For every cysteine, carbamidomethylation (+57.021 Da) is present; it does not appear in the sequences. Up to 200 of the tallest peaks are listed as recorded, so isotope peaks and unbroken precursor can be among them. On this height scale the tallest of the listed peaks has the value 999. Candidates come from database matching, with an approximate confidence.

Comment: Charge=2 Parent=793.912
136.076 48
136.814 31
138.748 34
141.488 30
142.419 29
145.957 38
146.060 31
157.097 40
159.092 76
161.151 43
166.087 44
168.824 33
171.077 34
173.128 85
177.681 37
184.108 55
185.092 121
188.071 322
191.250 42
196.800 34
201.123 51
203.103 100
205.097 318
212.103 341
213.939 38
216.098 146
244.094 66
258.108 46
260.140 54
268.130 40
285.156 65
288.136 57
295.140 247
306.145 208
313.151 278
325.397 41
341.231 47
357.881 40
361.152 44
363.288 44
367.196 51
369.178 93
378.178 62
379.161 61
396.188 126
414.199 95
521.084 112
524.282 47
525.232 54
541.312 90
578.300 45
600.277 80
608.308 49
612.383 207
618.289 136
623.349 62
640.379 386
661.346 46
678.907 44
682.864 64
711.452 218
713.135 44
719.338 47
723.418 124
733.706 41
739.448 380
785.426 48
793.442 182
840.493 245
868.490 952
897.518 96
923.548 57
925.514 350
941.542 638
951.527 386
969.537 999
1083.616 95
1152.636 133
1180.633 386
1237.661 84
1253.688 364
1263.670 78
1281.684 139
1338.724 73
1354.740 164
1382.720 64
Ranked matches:
1. ALREAVVETPNTTW: 0.99
Matched intensity: 71% | Bond coverage: 9 of 13 | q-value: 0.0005 | Peptide ends: one end was not made by the enzyme | Order not shown by the fragments: A1-R3, E4-A5, P10-N11
Matched peaks: 159.092 (imm W), 184.108 (internal PN-CO), 185.092 (internal TT-H2O), 203.103 (internal TT), 205.097 (y1), 212.103 (internal PN), 216.098 (internal NT), 288.136 (y2-H2O), 295.140 (internal TPN-H2O), 306.145 (y2), 313.151 (internal TPN), 341.231 (b3), 414.199 (internal TPNT), 524.282 (b5-NH3), 541.312 (b5), 600.277 (y5-H2O), 612.383 (a6), 618.289 (y5), 623.349 (b6-NH3), 640.379 (b6), 682.864 (b13-H2O(2+)), 711.452 (a7), 719.338 (y6), 739.448 (b7), 840.493 (a8), 868.490 (b8), 941.542 (a9), 951.527 (b9-H2O), 969.537 (b9), 1152.636 (a11), 1180.633 (b11), 1253.688 (a12), 1263.670 (b12-H2O), 1281.684 (b12), 1354.740 (a13), 1382.720 (b13)

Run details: Source species: Caenorhabditis elegans. The study asks whether the disordered C-terminal domain of the synaptonemal complex protein SYP-4 carries phosphorylation sites that regulate meiotic crossovers in C. elegans. HA-tagged SYP-4 was immunoprecipitated from meiotic nuclei of synchronised young adults (three biological replicates; two trypsin-digested, one chymotrypsin-digested) and analysed for phosphosites. There are no treatment or genotype comparisons. The sample: strain: syp-4::ha(ie29); gfp::cosa-1(meIs8); genotype: HA-tagged SYP-4, GFP-tagged COSA-1; material: meiotic nuclei from germline; time: young adult (48 hours after L1); medium: peptone-enriched nematode growth medium with E. coli OP50; treatment: bait: anti-HA antibody (SYP-4::HA); extract: anti-HA immunoprecipitation, in-gel digestion. Peptides were produced with chymotrypsin as the protease.